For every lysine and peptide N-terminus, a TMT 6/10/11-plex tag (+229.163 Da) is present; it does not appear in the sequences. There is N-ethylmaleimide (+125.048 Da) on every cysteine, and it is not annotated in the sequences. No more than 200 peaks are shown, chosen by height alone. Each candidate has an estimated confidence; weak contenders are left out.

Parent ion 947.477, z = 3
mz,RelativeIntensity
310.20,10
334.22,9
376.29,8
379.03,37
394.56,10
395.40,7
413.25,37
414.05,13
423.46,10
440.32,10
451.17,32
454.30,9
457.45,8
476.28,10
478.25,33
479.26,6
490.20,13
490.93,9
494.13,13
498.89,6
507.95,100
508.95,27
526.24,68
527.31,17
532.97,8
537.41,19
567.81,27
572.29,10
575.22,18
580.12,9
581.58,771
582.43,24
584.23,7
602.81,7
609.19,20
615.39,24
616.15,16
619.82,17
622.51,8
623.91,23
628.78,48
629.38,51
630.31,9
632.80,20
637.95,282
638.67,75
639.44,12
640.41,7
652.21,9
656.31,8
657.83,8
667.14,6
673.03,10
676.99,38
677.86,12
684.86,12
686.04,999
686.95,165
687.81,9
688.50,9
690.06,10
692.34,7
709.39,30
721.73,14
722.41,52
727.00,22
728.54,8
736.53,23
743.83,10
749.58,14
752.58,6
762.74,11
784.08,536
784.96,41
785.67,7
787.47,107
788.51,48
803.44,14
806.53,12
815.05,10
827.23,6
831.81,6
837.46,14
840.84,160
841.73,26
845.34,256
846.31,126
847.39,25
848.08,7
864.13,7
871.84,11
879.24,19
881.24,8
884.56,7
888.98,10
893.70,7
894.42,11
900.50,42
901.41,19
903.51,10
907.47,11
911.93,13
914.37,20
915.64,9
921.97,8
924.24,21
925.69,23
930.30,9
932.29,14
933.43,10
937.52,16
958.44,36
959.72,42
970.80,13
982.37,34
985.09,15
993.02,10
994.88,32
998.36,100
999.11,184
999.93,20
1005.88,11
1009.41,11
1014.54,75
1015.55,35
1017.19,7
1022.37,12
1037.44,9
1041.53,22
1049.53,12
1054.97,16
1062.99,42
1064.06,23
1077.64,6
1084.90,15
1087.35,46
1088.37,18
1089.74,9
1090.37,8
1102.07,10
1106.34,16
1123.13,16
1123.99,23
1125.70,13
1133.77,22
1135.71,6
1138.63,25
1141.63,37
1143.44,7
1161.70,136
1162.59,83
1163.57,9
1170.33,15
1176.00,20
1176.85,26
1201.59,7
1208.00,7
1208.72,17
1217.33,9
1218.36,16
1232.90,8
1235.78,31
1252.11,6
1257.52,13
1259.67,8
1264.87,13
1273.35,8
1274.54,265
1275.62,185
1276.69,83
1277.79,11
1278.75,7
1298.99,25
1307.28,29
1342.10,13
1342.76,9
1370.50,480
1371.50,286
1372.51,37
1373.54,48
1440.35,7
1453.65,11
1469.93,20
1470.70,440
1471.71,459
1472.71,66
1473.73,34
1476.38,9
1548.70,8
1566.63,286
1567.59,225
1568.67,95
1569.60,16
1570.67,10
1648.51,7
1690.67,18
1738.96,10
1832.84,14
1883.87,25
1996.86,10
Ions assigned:
845.34	y_6
958.44	y_7 +L
1087.35	y_8 +E
1370.50	y_11 +PGE
686.04	y_11++
1566.63	y_13 +PV
784.08	y_13++
840.84	y_14++ +L
478.25	b_2 +TF
787.47	b_5 +PPD
900.50	b_6 +L
1014.54	b_7 +N
507.95	b_7++
1161.70	b_8 +F
581.58	b_8++
1274.54	b_9 +L
637.95	b_9++
1470.70	b_11 +PV
998.36	b_16++
1176.00	b_19++ +PEE
479.26	b_2 M+1
788.51	b_5 M+1
846.31	y_6 M+1
901.41	b_6 M+1
1015.55	b_7 M+1
1088.37	y_8 M+1
1162.59	b_8 M+1
1275.62	b_9 M+1
1371.50	y_11 M+1
1471.71	b_11 M+1
1567.59	y_13 M+1
Sequences that fit:
1. TFPPDLNFLPVPGEELPEECSR, probability 99%
PTMs: only the fixed ones
Chemical formula: C126[13C]4H195N28[15N]O40S
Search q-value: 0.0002
Source protein: Clustered mitochondria protein homolog (Cluh, Q5SW19)
Location: 569-590
Taxon: Mus musculus
Observed mass: 2839.409 Da
Order not shown by the fragments: T1-F2, P3-D5, P10-V11, P12-E14, P17-E19, C20-R22

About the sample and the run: The sample was sourced from Mus musculus. Digestion of the proteins employed trypsin. Spectra from LTQ Orbitrap Velos, fragmentation method CID. Fragment masses are of low resolution, good to about 0.5 m/z.